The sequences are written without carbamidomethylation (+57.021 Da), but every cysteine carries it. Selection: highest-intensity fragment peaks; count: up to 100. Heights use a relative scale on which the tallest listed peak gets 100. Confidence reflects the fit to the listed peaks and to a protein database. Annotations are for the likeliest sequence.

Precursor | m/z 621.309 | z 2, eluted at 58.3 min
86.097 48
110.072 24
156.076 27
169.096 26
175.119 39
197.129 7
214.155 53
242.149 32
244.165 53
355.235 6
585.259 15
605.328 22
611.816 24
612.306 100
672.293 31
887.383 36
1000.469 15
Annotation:
86.097  immonium L/I
110.072  immonium H
156.076  y1
214.155  a2
242.149  b2
355.235  b3
585.259  y6
612.306  parent-H2O++
672.293  y7
887.383  y9
1000.469  y10
Best hit: QLLSQSGPSSTH [strong, 90%]
Mods: none; Molecular formula: C51H84N16O20; Backbone bonds with an ion: 5 of 11; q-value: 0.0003; Protein match: Dehydrogenase (PP_1892, Q88LN7); Order not fixed by the main ion series: Q1-L2, S4-Q5, G7-T11

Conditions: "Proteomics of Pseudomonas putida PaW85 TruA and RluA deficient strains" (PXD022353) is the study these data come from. This sample is of Pseudomonas putida KT2440 origin. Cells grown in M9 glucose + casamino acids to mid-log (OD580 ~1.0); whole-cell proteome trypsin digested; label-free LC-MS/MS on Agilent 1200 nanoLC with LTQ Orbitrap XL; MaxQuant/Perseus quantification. Experimental condition: strain: PaW85 (KT2440 isogenic); material: whole cells; genotype: truA deletion; medium: M9 glucose + casamino acids; time: mid-log phase. The proteins had been digested by trypsin. The data come from LTQ Orbitrap XL.